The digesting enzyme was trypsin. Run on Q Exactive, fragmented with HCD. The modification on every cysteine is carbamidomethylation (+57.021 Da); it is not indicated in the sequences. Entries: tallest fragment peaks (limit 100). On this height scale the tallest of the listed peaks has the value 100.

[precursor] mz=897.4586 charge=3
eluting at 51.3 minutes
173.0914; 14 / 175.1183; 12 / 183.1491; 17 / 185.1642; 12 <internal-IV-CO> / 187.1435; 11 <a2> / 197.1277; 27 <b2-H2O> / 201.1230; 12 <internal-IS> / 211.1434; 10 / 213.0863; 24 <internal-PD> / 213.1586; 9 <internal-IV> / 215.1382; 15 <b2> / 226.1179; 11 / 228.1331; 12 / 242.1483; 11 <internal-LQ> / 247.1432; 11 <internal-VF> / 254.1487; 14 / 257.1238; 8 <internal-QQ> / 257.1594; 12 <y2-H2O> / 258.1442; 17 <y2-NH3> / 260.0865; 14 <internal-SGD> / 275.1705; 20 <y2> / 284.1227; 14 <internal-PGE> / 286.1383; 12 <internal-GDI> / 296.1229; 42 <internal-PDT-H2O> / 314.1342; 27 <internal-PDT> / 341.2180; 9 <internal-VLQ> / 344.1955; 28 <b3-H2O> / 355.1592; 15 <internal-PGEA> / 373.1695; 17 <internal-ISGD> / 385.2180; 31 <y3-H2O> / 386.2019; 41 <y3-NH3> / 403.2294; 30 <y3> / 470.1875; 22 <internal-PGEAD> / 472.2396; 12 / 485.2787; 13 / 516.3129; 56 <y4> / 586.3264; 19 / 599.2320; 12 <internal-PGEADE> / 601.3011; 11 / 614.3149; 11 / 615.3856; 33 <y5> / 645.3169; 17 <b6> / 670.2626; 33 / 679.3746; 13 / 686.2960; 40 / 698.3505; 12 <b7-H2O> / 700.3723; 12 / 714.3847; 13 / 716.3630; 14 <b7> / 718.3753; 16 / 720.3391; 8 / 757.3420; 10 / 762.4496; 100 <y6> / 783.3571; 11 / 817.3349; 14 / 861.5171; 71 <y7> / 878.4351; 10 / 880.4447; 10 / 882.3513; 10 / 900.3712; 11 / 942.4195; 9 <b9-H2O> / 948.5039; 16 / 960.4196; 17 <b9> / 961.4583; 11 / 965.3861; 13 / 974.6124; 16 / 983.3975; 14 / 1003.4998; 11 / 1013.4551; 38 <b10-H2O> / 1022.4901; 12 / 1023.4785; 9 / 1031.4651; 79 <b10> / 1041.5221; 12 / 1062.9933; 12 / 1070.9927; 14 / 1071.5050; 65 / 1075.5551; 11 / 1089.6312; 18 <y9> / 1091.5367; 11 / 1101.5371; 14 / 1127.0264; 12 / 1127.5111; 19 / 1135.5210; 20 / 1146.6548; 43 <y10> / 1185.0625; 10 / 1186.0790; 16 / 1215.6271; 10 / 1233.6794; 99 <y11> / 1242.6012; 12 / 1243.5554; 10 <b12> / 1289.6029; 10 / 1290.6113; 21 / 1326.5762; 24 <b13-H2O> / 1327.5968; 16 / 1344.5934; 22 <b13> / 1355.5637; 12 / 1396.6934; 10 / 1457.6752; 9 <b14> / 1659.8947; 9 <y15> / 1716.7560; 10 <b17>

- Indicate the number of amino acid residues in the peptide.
  Its length is 25 residues.

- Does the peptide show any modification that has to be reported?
  No.

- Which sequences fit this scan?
  ITFPGEADEAPDTISGDIVFVLQQK - 99%

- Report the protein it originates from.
  MIP1.1a (MIP1, U5HUF9), residues 239 to 263.

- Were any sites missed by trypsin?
  None present.

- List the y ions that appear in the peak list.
  y2, y3, y4, y5, y6, y7, y9, y10, y11 and y15.

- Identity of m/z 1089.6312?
  The peak at m/z 1089.6312 comes from y9, that is, the last 9 residues (DIVFVLQQK), charge 1+.